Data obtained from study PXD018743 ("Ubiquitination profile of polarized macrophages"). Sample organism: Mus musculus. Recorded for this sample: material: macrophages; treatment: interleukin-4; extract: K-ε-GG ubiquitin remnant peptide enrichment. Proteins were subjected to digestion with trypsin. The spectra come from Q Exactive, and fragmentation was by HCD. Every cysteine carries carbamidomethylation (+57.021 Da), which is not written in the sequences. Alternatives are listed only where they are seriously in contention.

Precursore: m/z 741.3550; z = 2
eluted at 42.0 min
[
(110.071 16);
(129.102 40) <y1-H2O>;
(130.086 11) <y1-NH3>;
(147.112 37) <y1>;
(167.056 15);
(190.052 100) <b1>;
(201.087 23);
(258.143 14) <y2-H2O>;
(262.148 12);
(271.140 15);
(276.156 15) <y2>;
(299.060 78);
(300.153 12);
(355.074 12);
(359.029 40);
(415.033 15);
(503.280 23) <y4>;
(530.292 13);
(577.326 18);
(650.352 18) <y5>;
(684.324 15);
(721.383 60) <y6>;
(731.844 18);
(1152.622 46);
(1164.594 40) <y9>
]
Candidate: (+42.01)-M(+15.99)QSNK(+114.04)AFNLEK - almost certain, 99%
Precursor error: -1.7 ppm
Share of listed intensity explained: 51%
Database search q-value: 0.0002
Protein match: Non-POU domain-containing octamer-binding protein (Nono, Q99K48)
Organism: Mus musculus
Precursor neutral mass: 1480.695 Da
Order not shown by the fragments: S3-K5, N8-L9